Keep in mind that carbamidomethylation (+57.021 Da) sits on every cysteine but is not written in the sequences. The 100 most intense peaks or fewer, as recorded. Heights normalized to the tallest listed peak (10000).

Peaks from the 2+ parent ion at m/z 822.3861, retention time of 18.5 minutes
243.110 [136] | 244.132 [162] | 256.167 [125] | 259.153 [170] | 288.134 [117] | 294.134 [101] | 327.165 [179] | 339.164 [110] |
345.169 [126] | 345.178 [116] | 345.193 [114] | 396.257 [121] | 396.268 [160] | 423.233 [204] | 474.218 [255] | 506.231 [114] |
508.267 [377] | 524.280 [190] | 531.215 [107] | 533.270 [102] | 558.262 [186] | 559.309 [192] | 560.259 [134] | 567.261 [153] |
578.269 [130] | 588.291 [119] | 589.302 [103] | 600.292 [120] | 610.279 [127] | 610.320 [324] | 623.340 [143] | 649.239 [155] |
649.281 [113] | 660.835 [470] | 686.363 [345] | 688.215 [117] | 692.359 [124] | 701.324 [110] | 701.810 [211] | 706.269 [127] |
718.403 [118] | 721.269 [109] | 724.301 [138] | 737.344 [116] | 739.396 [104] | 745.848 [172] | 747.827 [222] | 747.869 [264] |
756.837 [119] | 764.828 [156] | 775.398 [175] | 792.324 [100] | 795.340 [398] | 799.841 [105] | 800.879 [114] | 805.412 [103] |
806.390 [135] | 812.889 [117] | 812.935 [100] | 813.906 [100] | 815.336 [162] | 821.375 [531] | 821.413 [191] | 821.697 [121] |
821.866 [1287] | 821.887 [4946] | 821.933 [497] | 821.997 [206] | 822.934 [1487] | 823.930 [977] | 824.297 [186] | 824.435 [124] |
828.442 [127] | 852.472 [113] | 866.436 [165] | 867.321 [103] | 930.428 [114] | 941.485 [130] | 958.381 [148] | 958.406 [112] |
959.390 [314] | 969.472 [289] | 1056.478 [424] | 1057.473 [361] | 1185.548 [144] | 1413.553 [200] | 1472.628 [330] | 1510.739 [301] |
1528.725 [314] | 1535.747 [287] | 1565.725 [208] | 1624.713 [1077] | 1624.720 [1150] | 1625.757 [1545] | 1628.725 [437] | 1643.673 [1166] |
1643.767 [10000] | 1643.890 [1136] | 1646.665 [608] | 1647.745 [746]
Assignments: 508.267: y3; 795.340: y6; 958.406: y7; 1528.725: y12; 244.132: b2; 345.178: b3; 474.218: b4; 686.363: b6; 1510.739: y12-18; 327.165: b3-18; 1643.767: p
Suggested sequence: DKTEIVYN(deam)GDWFR
Conf.: 0.45
Next best: something unlisted [0.55]
Precursor neutral mass: 1642.758 Da

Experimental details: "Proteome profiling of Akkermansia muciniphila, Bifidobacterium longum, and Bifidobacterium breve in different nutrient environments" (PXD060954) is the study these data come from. Organism of origin: Akkermansia muciniphila ATCC BAA-835. Sample conditions: strain: ATCC BAA-835; treatment: monoculture; medium: BHI base medium; material: cell pellet; time: 24 h. Protease for the digest: trypsin. Acquisition instrument: timsTOF Pro.